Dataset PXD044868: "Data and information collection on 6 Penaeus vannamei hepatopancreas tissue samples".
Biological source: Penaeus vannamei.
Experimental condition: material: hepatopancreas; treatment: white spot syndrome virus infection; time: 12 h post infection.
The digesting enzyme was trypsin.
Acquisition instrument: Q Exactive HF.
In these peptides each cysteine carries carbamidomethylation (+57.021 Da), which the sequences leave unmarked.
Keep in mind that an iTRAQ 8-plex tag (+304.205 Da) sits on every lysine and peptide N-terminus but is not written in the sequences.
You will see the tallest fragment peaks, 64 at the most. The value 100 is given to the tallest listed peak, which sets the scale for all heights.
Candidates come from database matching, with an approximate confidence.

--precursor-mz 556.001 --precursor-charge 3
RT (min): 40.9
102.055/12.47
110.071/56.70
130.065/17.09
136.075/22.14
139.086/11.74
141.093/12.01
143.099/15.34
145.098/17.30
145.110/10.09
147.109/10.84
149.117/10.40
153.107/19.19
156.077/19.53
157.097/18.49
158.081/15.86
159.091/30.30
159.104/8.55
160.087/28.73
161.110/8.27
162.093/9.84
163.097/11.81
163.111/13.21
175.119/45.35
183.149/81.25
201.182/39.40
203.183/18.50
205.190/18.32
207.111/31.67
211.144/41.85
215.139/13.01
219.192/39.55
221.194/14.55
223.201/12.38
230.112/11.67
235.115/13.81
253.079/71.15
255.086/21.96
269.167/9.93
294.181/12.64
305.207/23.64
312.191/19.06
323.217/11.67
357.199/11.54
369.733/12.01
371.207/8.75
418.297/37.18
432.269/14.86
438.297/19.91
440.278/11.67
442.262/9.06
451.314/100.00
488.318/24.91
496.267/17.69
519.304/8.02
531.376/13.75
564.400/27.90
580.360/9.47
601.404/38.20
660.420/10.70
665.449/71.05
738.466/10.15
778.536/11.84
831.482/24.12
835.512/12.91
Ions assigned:
imm H	110.071
y1	175.119
y5	601.404
b1	418.297
y4	488.318
b5	831.482
b2	531.376
y7	835.512
imm E	102.055
y6++	369.733
b3	660.420
y6	738.466
Proposed sequence: LIEGNPHLTVLR (near certain, 99%)
Modifications: only the fixed ones; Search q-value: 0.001; From protein: Oplophorus-luciferin 2-monooxygenase non-catalytic subunit (C7M84_002442, A0A423TQX8); Location: 99-110; Protein's organism: Penaeus vannamei; Precursor neutral mass: 1664.981 Da; Termini: one end was not made by the enzyme; Stretches of unproven order: G4-N5, T9-L11